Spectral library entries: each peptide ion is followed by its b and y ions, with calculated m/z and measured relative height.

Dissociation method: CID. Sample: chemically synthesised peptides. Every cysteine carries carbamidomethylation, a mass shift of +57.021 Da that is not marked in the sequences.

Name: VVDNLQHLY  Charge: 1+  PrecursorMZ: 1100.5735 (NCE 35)
314.171	1	b(3)
428.214	3	b(4)
432.224	82	y(3)
541.298	24	b(5)
560.283	26	y(4)
669.357	29	b(6)
673.367	22	y(5)
787.410	118	y(6)
806.416	381	b(7)
902.437	239	y(7)
919.500	999	b(8)
1001.505	6	y(8)

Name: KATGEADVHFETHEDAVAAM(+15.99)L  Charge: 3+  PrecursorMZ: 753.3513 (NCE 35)
244.129	8	b(5) 2+
279.137	85	y(2)
279.648	13	b(6) 2+
337.161	5	b(7) 2+
350.174	62	y(3)
358.208	8	b(4)
421.212	79	y(4)
455.225	18	b(9) 2+
487.251	11	b(5)
520.280	24	y(5)
537.250	15	y(10) 2+
558.288	11	b(6)
591.317	11	y(6)
593.280	19	b(11) 2+
643.804	40	b(12) 2+
673.315	174	b(7)
675.306	29	y(12) 2+
706.344	34	y(7)
712.334	39	b(13) 2+
743.835	397	y(13) 2+
772.384	75	b(8)
793.369	142	y(14) 2+
834.368	43	b(15) 2+
835.387	34	y(8)
869.887	155	b(16) 2+
886.401	29	y(16) 2+
909.442	16	b(9)
919.421	918	b(17) 2+
950.923	19	y(17) 2+
954.940	645	b(18) 2+
972.445	25	y(9)
979.433	46	y(18) 2+
990.458	999	b(19) 2+
1029.957	21	y(19) 2+
1056.511	31	b(10)
1063.976	155	b(20) 2+
1065.476	153	y(20) 2+
1073.493	15	y(10)
1185.553	4	b(11)
1202.536	9	y(11)
1286.601	4	b(12)
1349.604	8	y(12)

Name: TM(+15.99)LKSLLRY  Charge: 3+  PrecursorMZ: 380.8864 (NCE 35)
182.081	124	y(1)
226.137	62	y(3) 2+
245.638	69	b(4) 2+
249.090	220	b(2)
282.679	91	y(4) 2+
289.154	38	b(5) 2+
326.195	168	y(5) 2+
338.182	190	y(2)
345.696	196	b(6) 2+
362.174	178	b(3)
390.242	89	y(6) 2+
402.238	18	b(7) 2+
446.784	914	y(7) 2+
451.266	999	y(3)
480.289	109	b(8) 2+
490.269	189	b(4)
520.302	421	y(8) 2+
564.350	115	y(4)
577.301	70	b(5)
651.382	200	y(5)
690.385	28	b(6)
779.477	3	y(6)
892.561	1	y(7)

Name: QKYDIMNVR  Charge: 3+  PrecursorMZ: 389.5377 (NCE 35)
129.084	84	b(2) 2+
175.119	393	y(1)
194.619	26	y(3) 2+
257.161	42	b(2)
260.139	452	y(4) 2+
268.129	97	b(4) 2+
274.187	351	y(2)
316.681	144	y(5) 2+
324.671	413	b(5) 2+
388.230	35	y(3)
390.191	2	b(6) 2+
447.213	94	b(7) 2+
455.726	75	y(7) 2+
496.747	114	b(8) 2+
519.271	999	y(4)
535.251	204	b(4)
632.355	176	y(5)
648.335	205	b(5)
747.382	6	y(6)
779.376	8	b(6)
910.445	10	y(7)

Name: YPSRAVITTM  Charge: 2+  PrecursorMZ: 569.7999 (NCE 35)
251.106	354	y(2)
261.123	25	b(2)
288.150	2	b(5) 2+
337.685	7	b(6) 2+
348.155	16	b(3)
352.154	210	y(3)
394.227	39	b(7) 2+
396.226	34	y(7) 2+
439.742	11	y(8) 2+
444.751	72	b(8) 2+
465.238	144	y(4)
488.268	169	y(9) 2+
495.274	345	b(9) 2+
504.257	82	b(4)
575.294	12	b(5)
635.343	7	y(6)
674.362	378	b(6)
787.446	999	b(7)
791.444	18	y(7)
878.476	80	y(8)
888.494	530	b(8)
975.529	24	y(9)
989.541	166	b(9)

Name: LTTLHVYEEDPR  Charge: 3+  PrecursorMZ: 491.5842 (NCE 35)
175.119	25	y(1)
194.103	3	y(3) 2+
215.139	54	b(2)
272.172	726	y(2)
316.187	8	b(3)
323.146	8	y(5) 2+
333.203	16	b(6) 2+
387.199	101	y(3)
404.677	9	y(6) 2+
414.734	15	b(7) 2+
429.271	6	b(4)
454.211	23	y(7) 2+
479.256	376	b(8) 2+
516.241	25	y(4)
522.741	38	y(8) 2+
543.777	37	b(9) 2+
566.330	19	b(5)
579.283	38	y(9) 2+
601.290	999	b(10) 2+
629.807	368	y(10) 2+
645.284	33	y(5)
649.817	9	b(11) 2+
665.398	17	b(6)
680.331	76	y(11) 2+
808.347	13	y(6)
828.461	23	b(7)
907.416	4	y(7)
957.504	25	b(8)
1086.547	1	b(9)
1157.559	1	y(9)

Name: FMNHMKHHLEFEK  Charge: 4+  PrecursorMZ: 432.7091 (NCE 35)
147.113	19	y(1)
212.116	3	y(3) 2+
265.613	5	b(4) 2+
268.141	4	y(6) 3+
276.155	6	y(2)
279.116	22	b(2)
309.476	1	b(7) 3+
313.828	6	y(7) 3+
331.133	5	b(5) 2+
333.179	31	y(5) 2+
355.162	24	b(8) 3+
356.526	5	y(8) 3+
392.857	99	b(9) 3+
393.159	99	b(3)
395.180	14	b(6) 2+
400.206	57	y(9) 3+
401.708	79	y(6) 2+
423.224	99	y(3)
445.892	43	y(10) 3+
463.710	10	b(7) 2+
470.238	40	y(7) 2+
527.908	999	b(12) 3+
530.218	13	b(4)
532.239	50	b(8) 2+
534.285	88	y(8) 2+
552.266	57	y(4)
588.781	12	b(9) 2+
599.805	49	y(9) 2+
653.303	27	b(10) 2+
661.258	10	b(5)
665.350	29	y(5)
668.335	28	y(10) 2+
725.356	8	y(11) 2+
726.837	40	b(11) 2+
789.353	3	b(6)
802.409	6	y(6)
926.412	1	b(7)
939.468	3	y(7)
1067.563	1	y(8)

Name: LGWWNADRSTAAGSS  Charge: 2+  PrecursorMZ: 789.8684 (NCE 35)
250.103	10	y(3)
321.140	28	y(4)
357.192	33	b(3)
392.178	27	y(5)
426.196	39	y(9) 2+
493.225	26	y(6)
500.243	82	b(8) 2+
543.271	106	b(4)
580.257	48	y(7)
594.283	72	b(10) 2+
611.776	69	y(12) 2+
657.314	225	b(5)
665.320	239	b(12) 2+
693.831	175	b(13) 2+
704.816	122	y(13) 2+
728.352	345	b(6)
733.326	999	y(14) 2+
736.358	94	y(8)
737.347	541	b(14) 2+
843.378	64	b(7)
851.385	54	y(9)
922.422	65	y(10)
999.480	68	b(8)
1036.465	109	y(11)
1086.512	61	b(9)
1187.559	121	b(10)
1222.545	45	y(12)
1258.596	193	b(11)
1329.633	74	b(12)
1386.655	21	b(13)
1408.624	2	y(13)

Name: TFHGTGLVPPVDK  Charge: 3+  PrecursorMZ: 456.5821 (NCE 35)
147.113	7	y(1)
181.108	1	y(3) 2+
222.106	1	b(4) 2+
229.634	5	y(4) 2+
249.123	2	b(2)
262.140	12	y(2)
278.160	647	y(5) 2+
301.140	3	b(6) 2+
327.695	82	y(6) 2+
357.682	61	b(7) 2+
361.208	7	y(3)
384.237	32	y(7) 2+
386.182	6	b(3)
407.216	956	b(8) 2+
443.204	5	b(4)
463.271	1	y(9) 2+
504.269	5	b(10) 2+
544.251	9	b(5)
553.803	8	b(11) 2+
555.314	999	y(5)
560.311	8	y(11) 2+
601.273	8	b(6)
611.317	12	b(12) 2+
654.382	44	y(6)
714.357	207	b(7)
767.466	1	y(7)
813.425	218	b(8)
824.488	1	y(8)
910.478	1	b(9)

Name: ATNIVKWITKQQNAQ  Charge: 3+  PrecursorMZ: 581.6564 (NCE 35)
173.092	7	b(2)
218.114	25	y(2)
287.135	17	b(3)
314.195	4	b(6) 2+
332.156	22	y(3)
358.688	6	y(6) 2+
400.219	70	b(4)
407.235	13	b(7) 2+
409.212	24	y(7) 2+
460.215	11	y(4)
463.777	62	b(8) 2+
465.754	8	y(8) 2+
499.287	45	b(5)
514.300	33	b(9) 2+
558.793	28	y(9) 2+
588.274	11	y(5)
622.841	26	y(10) 2+
627.382	14	b(6)
642.377	34	b(11) 2+
672.375	224	y(11) 2+
706.406	148	b(12) 2+
716.369	29	y(6)
728.917	53	y(12) 2+
763.428	232	b(13) 2+
785.939	230	y(13) 2+
798.946	999	b(14) 2+
813.462	31	b(7)
817.416	71	y(7)
836.462	4	y(14) 2+
926.546	52	b(8)
930.500	4	y(8)
1027.594	31	b(9)
1116.580	1	y(9)
1155.688	2	b(10)
1283.747	1	b(11)